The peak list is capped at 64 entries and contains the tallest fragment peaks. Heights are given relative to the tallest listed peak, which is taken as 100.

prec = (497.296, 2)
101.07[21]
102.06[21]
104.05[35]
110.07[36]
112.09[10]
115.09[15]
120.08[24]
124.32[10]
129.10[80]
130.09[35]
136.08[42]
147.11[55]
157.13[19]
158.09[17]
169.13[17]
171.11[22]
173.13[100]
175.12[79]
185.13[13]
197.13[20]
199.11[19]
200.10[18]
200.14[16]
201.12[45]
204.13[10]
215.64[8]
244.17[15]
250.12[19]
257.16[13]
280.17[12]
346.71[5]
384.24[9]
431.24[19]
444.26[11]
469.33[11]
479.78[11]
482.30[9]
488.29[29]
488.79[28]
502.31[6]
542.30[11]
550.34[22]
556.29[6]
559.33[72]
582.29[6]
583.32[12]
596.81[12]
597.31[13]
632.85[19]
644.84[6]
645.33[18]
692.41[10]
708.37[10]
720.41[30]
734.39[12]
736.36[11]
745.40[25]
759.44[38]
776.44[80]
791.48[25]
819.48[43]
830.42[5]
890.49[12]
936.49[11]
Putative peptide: SLSRYLVR
Reliability: 90%
Chemical formula: C44H76N14O12
Calculated monoisotopic mass: 992.5767 Da
Explained intensity: 39%
Cleavages seen: 4 of 7
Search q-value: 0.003
Observed mass: 992.577 Da
Order taken from the database: S1-L2, S3-R4, Y5-L6
Marked peaks:
112.09 R-NH3 immonium
136.08 Y immonium
158.09 y1-NH3
173.13 a2
175.12 y1
201.12 b2
257.16 y2-NH3
444.26 b4
488.29 precursor-H2O 2+
488.79 precursor-NH3 2+
550.34 y4
692.41 a6
720.41 b6
776.44 y6-NH3
791.48 a7
819.48 b7

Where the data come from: The sample material stems from Mus musculus. Sample conditions: strain: C57BL/10J; extract: SDS lysate, MED FASP LysC and trypsin digest. Digestion enzyme: trypsin. Run on Q Exactive HF, fragmented with HCD.